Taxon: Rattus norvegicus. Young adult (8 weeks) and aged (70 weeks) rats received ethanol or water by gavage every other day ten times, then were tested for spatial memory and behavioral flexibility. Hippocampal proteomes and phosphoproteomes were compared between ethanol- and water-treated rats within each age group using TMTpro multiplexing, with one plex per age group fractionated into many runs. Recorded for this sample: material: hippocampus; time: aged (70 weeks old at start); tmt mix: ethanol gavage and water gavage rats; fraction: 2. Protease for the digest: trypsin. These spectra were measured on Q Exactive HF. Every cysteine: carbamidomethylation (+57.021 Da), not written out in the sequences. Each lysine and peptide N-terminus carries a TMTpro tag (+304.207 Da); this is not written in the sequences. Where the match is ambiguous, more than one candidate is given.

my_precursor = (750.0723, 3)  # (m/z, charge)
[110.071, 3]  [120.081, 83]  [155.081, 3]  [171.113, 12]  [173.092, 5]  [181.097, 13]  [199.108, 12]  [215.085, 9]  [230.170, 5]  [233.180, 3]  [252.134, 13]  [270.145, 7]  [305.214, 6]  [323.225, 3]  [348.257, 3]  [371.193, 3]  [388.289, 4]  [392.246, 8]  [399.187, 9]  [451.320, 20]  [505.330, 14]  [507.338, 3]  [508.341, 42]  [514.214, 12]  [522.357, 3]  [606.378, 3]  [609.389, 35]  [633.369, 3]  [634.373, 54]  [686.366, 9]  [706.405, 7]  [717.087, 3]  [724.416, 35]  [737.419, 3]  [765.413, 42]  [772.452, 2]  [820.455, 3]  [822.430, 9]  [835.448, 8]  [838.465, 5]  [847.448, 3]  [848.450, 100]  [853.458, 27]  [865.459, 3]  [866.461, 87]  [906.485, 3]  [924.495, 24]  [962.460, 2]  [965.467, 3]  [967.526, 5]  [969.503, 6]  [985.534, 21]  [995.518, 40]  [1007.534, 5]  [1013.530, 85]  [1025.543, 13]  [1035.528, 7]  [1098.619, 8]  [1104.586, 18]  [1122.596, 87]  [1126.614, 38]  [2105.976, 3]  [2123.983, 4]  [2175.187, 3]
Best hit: SLEMTFIPTAEDTGK (secure, 99%)
Mods: only the fixed ones
Chemical formula: C87[13C]14H164N18[15N]4O32S
Error: -0.1 ppm
Share of listed intensity explained: 90%
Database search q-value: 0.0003
Protein: Vascular cell adhesion protein 1 (Vcam1, P29534)
Residues: 465-479
Protein's organism: Rattus norvegicus
Stretches of unproven order: none
Labelled peaks:
451.32 y1+ +K
508.34 y2+ +G
609.39 y3+ +T
724.42 y4+ +D
853.46 y5+ +E
924.50 y6+ +A
1025.54 y7+ +T
1122.60 y8+ +P
392.25 b1+ +S
505.33 b2+ +L
634.37 b3+ +E
765.41 b4+ +M
866.46 b5+ +T
1013.53 b6+ +F
1126.61 b7+ +I
706.41 y4-H2O+
835.45 y5-H2O+
906.49 y6-H2O+
1007.53 y7-H2O+
1104.59 y8-H2O+
848.45 b5-H2O+
995.52 b6-H2O+
606.38 a3+
737.42 a4+
838.47 a5+
985.53 a6+
1098.62 a7+
155.08 TA-H2O internal
171.11 PT-CO internal
173.09 TA internal
181.10 PT-H2O internal
199.11 PT internal
252.13 PTA-H2O internal
270.15 PTA internal
399.19 PTAE internal
514.21 PTAED internal
120.08 imm F
305.21 cleaved tag